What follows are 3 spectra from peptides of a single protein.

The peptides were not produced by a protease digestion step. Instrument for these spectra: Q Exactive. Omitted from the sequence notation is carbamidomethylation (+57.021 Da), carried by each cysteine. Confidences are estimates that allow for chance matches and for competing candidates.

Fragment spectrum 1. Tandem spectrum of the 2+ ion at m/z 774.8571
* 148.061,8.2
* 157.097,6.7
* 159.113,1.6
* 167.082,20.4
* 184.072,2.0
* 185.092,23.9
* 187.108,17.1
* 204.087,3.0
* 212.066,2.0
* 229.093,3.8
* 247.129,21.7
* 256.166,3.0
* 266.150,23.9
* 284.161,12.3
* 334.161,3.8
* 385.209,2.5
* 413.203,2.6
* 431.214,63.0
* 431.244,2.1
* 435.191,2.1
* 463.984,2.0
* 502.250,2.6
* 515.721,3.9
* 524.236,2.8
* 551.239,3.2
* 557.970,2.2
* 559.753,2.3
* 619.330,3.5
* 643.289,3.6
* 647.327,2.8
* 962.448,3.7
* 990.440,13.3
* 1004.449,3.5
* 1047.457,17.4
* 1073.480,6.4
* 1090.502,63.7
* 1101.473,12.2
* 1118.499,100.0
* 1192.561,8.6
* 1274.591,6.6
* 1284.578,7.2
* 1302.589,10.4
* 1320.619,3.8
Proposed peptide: NNQDFRGSAGAPSVE
Est. probability: 0.99
Not ruled out: n/a
Annotation: 148.06 is y1; 247.13 is y2; 334.16 is y3; 431.21 is y4; 502.25 is y5; 1192.56 is y12; 1320.62 is y13; 229.09 is b2; 990.44 is b9; 1047.46 is b10; 524.24 is b10^2; 1118.50 is b11; 559.75 is b11^2; 1302.59 is b13; 413.20 is y4-H2O; 212.07 is b2-NH3; 515.72 is b10-NH3^2; 1101.47 is b11-NH3; 551.24 is b11-NH3^2; 1284.58 is b13-H2O; 643.29 is b13-NH3^2; 962.45 is a9; 1090.50 is a11; 1274.59 is a13; 157.10 is PS-CO internal; 159.11 is SV-CO internal; 167.08 is PS-H2O internal; 185.09 is PS internal; 187.11 is SV internal; 266.15 is PSV-H2O internal; 284.16 is PSV internal

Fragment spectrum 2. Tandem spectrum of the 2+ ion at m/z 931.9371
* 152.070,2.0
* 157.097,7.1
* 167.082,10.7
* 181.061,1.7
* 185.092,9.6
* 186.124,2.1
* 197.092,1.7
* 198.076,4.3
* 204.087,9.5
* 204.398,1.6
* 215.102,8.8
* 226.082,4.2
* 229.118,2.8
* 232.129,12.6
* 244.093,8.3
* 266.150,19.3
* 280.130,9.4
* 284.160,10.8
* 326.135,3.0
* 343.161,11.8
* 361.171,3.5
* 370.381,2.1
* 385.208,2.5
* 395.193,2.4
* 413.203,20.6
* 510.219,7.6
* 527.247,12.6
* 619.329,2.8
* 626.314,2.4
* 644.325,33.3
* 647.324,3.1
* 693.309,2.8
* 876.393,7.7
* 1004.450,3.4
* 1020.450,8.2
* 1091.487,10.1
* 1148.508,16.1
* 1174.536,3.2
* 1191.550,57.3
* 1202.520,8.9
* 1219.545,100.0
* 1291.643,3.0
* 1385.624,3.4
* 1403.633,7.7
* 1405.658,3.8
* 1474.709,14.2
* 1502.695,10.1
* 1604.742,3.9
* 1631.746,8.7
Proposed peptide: TNNQDFRGSAGAPSVENV
Est. probability: 0.99
Not ruled out: n/a
Annotation: 232.13 is y2; 361.17 is y3; 644.33 is y6; 876.39 is b7; 1020.45 is b9; 1091.49 is b10; 1148.51 is b11; 1219.55 is b12; 1403.63 is b14; 1502.70 is b15; 1631.75 is b16; 215.10 is y2-NH3; 343.16 is y3-H2O; 626.31 is y6-H2O; 1202.52 is b12-NH3; 1385.62 is b14-H2O; 693.31 is b14-H2O^2; 1191.55 is a12; 1474.71 is a15; 157.10 is PS-CO internal; 167.08 is PS-H2O internal; 185.09 is PS internal; 229.12 is VE internal; 244.09 is QD internal; 266.15 is PSV-H2O internal; 284.16 is PSV internal; 413.20 is PSVE internal; 527.25 is PSVEN internal

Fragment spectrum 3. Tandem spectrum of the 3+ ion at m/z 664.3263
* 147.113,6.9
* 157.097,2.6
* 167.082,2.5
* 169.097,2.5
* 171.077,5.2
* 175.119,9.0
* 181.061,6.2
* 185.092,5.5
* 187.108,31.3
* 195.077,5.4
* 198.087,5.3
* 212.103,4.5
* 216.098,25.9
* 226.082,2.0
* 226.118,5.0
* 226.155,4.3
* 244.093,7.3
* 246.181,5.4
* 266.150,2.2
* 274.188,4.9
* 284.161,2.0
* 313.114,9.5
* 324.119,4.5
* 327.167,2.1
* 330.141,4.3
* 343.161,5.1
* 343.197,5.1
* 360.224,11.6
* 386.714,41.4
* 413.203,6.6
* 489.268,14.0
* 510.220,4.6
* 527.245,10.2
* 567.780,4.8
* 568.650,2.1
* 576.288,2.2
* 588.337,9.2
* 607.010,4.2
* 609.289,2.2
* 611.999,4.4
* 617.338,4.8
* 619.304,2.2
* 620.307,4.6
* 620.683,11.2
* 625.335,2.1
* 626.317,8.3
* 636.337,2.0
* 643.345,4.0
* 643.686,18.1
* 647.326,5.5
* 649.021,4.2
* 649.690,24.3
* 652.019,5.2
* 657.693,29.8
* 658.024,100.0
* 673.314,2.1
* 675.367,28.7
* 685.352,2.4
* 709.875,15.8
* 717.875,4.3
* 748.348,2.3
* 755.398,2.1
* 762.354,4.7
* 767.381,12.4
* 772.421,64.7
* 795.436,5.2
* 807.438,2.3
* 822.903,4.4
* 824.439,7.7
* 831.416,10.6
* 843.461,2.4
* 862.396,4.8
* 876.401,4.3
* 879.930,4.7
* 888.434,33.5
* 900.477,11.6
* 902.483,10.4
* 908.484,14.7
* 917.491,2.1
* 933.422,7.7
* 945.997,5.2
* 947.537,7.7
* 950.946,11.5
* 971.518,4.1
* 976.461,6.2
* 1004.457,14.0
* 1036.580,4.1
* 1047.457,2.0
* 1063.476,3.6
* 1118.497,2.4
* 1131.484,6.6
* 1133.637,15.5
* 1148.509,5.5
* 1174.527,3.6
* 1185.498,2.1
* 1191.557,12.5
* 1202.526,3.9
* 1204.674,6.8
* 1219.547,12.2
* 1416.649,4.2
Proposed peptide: TNNQDFRGSAGAPSVENVK
Est. probability: 0.99
Not ruled out: n/a
Annotation: 147.11 is y1; 246.18 is y2; 360.22 is y3; 489.27 is y4; 588.34 is y5; 675.37 is y6; 772.42 is y7; 386.71 is y7^2; 843.46 is y8; 900.48 is y9; 971.52 is y10; 636.34 is y13^2; 709.88 is y14^2; 767.38 is y15^2; 831.42 is y16^2; 888.43 is y17^2; 216.10 is b2; 330.14 is b3; 876.40 is b7; 933.42 is b8; 1148.51 is b11; 1219.55 is b12; 343.20 is y3-NH3; 755.40 is y7-NH3; 822.90 is y16-NH3^2; 879.93 is y17-NH3^2; 198.09 is b2-H2O; 313.11 is b3-NH3; 1131.48 is b11-NH3; 1202.53 is b12-NH3; 1191.56 is a12; 157.10 is PS-CO internal; 167.08 is PS-H2O internal; 169.10 is AP internal; 185.09 is PS internal; 187.11 is SV internal; 226.12 is GAP internal; 244.09 is QD internal; 266.15 is PSV-H2O internal; 284.16 is PSV internal; 343.16 is VEN internal; 413.20 is PSVE internal; 527.25 is PSVEN internal; 626.32 is PSVENV internal

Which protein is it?
Protein phosphatase 1A (Ppm1a, P49443, Mus musculus).

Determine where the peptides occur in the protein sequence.
TNNQDFRGSAGAPSVENV (80-97), TNNQDFRGSAGAPSVENVK (80-98), NNQDFRGSAGAPSVE (81-95).

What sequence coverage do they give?
Of the 382 residues in the protein, the peptides cover 19, or 5%.